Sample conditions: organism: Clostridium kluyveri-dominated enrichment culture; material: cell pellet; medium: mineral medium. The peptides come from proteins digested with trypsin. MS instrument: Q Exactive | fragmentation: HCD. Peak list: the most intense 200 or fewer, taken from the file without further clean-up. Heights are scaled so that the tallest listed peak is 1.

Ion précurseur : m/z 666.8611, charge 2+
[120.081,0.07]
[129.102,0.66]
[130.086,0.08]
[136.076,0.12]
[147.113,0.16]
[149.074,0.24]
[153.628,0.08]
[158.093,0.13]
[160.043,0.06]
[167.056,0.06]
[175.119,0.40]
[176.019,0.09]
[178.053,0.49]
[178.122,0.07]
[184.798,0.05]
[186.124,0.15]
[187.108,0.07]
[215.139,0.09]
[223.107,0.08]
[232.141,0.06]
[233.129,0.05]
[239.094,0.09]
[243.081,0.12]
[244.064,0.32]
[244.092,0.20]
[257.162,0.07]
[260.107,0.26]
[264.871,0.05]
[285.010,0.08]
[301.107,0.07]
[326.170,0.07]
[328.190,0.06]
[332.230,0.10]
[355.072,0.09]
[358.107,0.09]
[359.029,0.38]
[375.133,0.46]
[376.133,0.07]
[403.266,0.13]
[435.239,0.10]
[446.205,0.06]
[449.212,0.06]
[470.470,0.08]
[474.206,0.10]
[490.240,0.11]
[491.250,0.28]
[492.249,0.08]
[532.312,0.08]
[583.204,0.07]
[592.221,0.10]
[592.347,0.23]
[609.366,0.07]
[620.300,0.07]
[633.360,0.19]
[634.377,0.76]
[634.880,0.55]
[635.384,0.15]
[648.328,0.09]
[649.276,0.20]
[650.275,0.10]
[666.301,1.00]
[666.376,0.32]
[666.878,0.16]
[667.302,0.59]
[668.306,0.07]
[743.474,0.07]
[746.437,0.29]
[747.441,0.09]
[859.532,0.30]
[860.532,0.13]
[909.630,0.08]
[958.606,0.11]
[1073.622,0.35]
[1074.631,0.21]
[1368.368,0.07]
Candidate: MQDVILTEAGKK (almost certain, 99%)
Theoretical neutral mass: 1331.7119 Da
Matched intensity: 33%
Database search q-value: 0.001
Precursor neutral mass: 1331.708 Da
Residues whose order the peaks leave open: M1-Q2, G10-K11
Labelled peaks: y1-H2O (129.102); y1-NH3 (130.086); y1 (147.113); b2-NH3 (243.081); int AGK (257.162); b2 (260.107); int DVI (328.190); y3 (332.230); b3-NH3 (358.107); b3 (375.133); b3 isotope (376.133); y4 (403.266); a4 (446.205); b4 (474.206); y5 (532.312); y11-H2O 2+ (592.347); y6 (633.360); y7 (746.437); y7 isotope (747.441); y8 (859.532); y8 isotope (860.532); y9 (958.606); y10 (1073.622); y10 isotope (1074.631)